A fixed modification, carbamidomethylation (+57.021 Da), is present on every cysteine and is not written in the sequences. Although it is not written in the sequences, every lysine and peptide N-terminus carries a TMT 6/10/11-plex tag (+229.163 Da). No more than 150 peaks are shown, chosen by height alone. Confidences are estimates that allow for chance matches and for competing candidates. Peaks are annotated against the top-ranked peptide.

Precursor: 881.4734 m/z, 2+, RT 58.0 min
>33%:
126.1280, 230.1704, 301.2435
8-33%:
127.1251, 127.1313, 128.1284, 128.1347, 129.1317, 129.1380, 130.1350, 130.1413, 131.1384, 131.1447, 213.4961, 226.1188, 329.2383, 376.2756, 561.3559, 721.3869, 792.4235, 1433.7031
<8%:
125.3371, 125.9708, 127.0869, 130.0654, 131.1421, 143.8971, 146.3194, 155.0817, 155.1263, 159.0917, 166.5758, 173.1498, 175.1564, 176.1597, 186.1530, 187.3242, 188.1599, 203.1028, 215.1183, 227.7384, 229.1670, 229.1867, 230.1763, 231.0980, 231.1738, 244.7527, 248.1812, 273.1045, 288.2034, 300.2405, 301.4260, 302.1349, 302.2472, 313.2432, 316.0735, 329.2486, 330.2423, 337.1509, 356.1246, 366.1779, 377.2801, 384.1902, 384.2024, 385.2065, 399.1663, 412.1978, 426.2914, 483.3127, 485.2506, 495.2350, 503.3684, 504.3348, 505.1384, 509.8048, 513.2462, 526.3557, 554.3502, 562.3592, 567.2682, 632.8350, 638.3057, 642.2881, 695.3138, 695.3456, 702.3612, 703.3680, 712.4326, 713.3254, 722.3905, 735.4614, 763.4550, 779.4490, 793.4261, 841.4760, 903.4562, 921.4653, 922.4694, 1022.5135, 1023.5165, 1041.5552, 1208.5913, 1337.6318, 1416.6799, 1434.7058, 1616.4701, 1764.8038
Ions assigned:
y1 +K 376.2756
y2 +Q 504.3348
y3 +G 561.3559
y4 +C 721.3869
y5 +A 792.4235
y6 +E 921.4653
y7 +T 1022.5135
y8 +W 1208.5913
y11 +PGA 1433.7031
b1 +V 329.2383
b2 +P 426.2914
b3 +G 483.3127
b4 +A 554.3502
b6 +WT 841.4760
b8 +EA 1041.5552
y6-H2O 903.4562
y11-NH3 1416.6799
a1 301.2435
a4 526.3557
internal PG-CO 127.0869
internal PG 155.0817
internal TE-CO 203.1028
internal PGA 226.1188
internal TE 231.0980
internal TEA 302.1349
internal PGAW 412.1978
internal PGAWT 513.2462
internal PGAWTE 642.2881
imm W 159.0917
whole tag 230.1704
tag reporter 126.1280
tag reporter 127.1251
tag reporter 127.1313
tag reporter 128.1284
tag reporter 128.1347
tag reporter 129.1317
tag reporter 129.1380
tag reporter 130.1350
tag reporter 130.1413
tag reporter 131.1384
tag reporter 131.1421
tag reporter 131.1447
whole tag 13C 231.1738
a1 13C 302.2472
b1 13C 330.2423
y1 13C 377.2801
y3 13C 562.3592
y4 13C 722.3905
y5 13C 793.4261
y6 13C 922.4694
y7 13C 1023.5165
y11 13C 1434.7058
Proposed peptide: VPGAWTEACGQK (0.99)
PTMs: only the fixed ones | Theoretical neutral mass: 1760.9285 Da | Precursor error: +2.1 ppm | Matched intensity: 87% | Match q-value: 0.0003 | Protein: Cytosolic 10-formyltetrahydrofolate dehydrogenase (Aldh1l1, Q8R0Y6) | Residues: 230-241 | Measured neutral mass: 1760.932 Da

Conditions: The sample material stems from Mus musculus. Hippocampus extracted with RIPA; insoluble pellet in 8 M urea/2% SDS, in-gel digestion, TMT labeling, basic pH RP-HPLC into 80 fractions, 2.5 h C18 nanoLC gradient, Q Exactive HF data-dependent MS/MS. Sample details: run type: fraction series; material: hippocampus; time: 12 months of age; extract: RIPA-insoluble fraction (8 M urea, 2% SDS); tmt mix: wild type and N40K transgenic; fraction: 15. Protease for the digest: trypsin. How were the spectra acquired? On Q Exactive HF, using HCD.